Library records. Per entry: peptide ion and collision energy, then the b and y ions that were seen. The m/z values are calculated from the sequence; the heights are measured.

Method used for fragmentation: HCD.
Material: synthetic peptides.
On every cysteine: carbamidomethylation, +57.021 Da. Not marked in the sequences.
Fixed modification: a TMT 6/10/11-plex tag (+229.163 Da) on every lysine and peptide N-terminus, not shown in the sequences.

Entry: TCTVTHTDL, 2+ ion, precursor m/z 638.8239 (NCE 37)
792.412 999 b5
691.365 669 b4
592.296 509 b3
573.277 340 b8²⁺
515.763 180 b7²⁺
465.239 160 b6²⁺
491.249 130 b2
331.218 110 b1
485.235 110 y4
247.129 50 y2
132.102 20 y1

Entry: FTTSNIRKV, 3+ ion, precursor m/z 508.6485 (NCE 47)
475.344 999 y2
377.239 869 b1
478.286 649 b2
666.366 599 b4
579.334 579 b3
780.409 519 b5
523.830 130 y7²⁺
525.301 110 b7²⁺
893.493 110 b6
574.353 100 y8²⁺
429.790 70 y5²⁺
631.445 70 y3

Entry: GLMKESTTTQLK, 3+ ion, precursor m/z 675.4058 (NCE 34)
376.276 999 y1
509.312 789 b5²⁺
768.429 719 b10²⁺
653.876 629 b8²⁺
489.360 619 y2
552.828 559 b6²⁺
603.352 529 b7²⁺
718.466 529 y4
824.971 529 b11²⁺
704.400 490 b9²⁺
617.418 450 y3
819.514 320 y5
1007.593 310 y7
400.276 270 b2
747.451 250 y9²⁺
920.561 190 y6
287.192 180 b1
444.791 180 b4²⁺
812.971 170 y10²⁺
531.316 130 b3
869.513 120 y11²⁺

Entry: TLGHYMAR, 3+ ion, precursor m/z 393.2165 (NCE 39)
501.323 999 b3
540.260 599 y4
331.218 490 b1
444.302 420 b2
377.197 390 y3
175.119 380 y1
246.156 160 y2
319.695 90 b4²⁺
339.163 80 y5²⁺
638.382 60 b4
734.340 60 y6
677.319 20 y5

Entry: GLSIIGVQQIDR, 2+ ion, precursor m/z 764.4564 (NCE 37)
175.119 999 y1
770.497 609 b6
600.392 579 b4
487.308 529 b3
713.476 410 b5
815.437 360 y7
287.192 330 b1
869.566 330 b7
928.521 310 y8
400.276 290 b2
1128.637 290 y10
1353.794 200 b11
997.624 190 b8
1041.605 130 y9
1125.683 100 b9
1241.721 90 y11
659.347 80 y5
290.146 70 y2
531.289 60 y4
403.230 50 y3
758.416 40 y6
1238.767 20 b10

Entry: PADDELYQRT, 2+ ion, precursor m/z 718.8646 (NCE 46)
628.314 999 b4
757.357 849 b5
513.287 350 b3
809.415 240 y6
870.441 220 b6
398.260 130 b2
924.442 130 y7
680.373 120 y5
276.167 90 y2
404.225 70 y3
567.289 70 y4
120.066 40 y1
327.223 30 b1
1033.504 30 b7
1039.469 30 y8
1110.506 30 y9

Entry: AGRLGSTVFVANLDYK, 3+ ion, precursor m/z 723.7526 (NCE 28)
609.364 999 b10²⁺
701.904 989 b12²⁺
644.882 949 b11²⁺
539.339 929 y2
815.959 769 b14²⁺
654.366 759 y3
559.830 599 b9²⁺
758.446 519 b13²⁺
376.276 420 y1
767.450 270 y4
881.493 240 y5
952.530 220 y6
486.295 190 b8²⁺
120.081 80 imm. F
436.761 80 b7²⁺
897.491 60 b15²⁺
1051.599 60 y7
1118.652 50 b9
441.250 40 y5²⁺
971.584 40 b8
1217.720 40 b10
257.669 30 b3²⁺
384.229 30 y4²⁺
386.237 30 b6²⁺
599.837 30 y8²⁺
1198.667 30 y8
1288.757 30 b11
314.211 20 b4²⁺
476.769 10 y6²⁺

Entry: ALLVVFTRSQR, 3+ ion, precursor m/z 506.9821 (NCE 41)
527.375 999 b3
626.444 619 b4
414.291 609 b2
175.119 450 y1
301.207 220 b1
725.512 160 b5
390.210 140 y3
609.870 100 y10²⁺
553.327 80 y9²⁺
672.914 70 b10²⁺
794.427 60 y6
893.495 60 y7
992.564 50 y8
303.178 40 y2
565.368 40 b8²⁺
324.183 30 y5²⁺
397.717 30 y6²⁺
447.251 30 y7²⁺
496.785 30 y8²⁺
647.358 30 y5
273.659 20 y4²⁺
608.884 20 b9²⁺
872.581 20 b6
1105.648 20 y9
546.311 10 y4
1218.732 10 y10

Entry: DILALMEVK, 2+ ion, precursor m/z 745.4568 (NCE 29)
642.402 999 b4
848.511 929 y5
571.365 859 b3
376.276 839 y1
735.427 829 y4
755.486 809 b5
919.548 789 y6
1015.570 709 b7
475.344 689 y2
458.281 679 b2
345.197 649 b1
1114.638 599 b8
1032.632 579 y7
886.527 529 b6
604.387 450 y3
1145.717 400 y8

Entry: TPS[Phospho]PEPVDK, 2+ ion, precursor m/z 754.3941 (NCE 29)
331.218 999 b1
913.519 929 y6
376.276 579 y1
687.424 569 y4
1177.570 160 y8
491.303 120 y2
589.289 120 y8²⁺
344.216 110 y4²⁺
821.364 110 b5
595.269 100 b3
1132.512 90 b8
428.271 20 b2
457.263 20 y6²⁺
816.466 20 y5

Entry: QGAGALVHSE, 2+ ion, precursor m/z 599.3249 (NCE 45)
614.346 999 b5
727.430 579 b6
543.309 340 b4
358.229 130 b1
826.498 130 b7
372.151 110 y3
486.287 100 b3
415.250 70 b2
235.092 30 y2
148.060 20 y1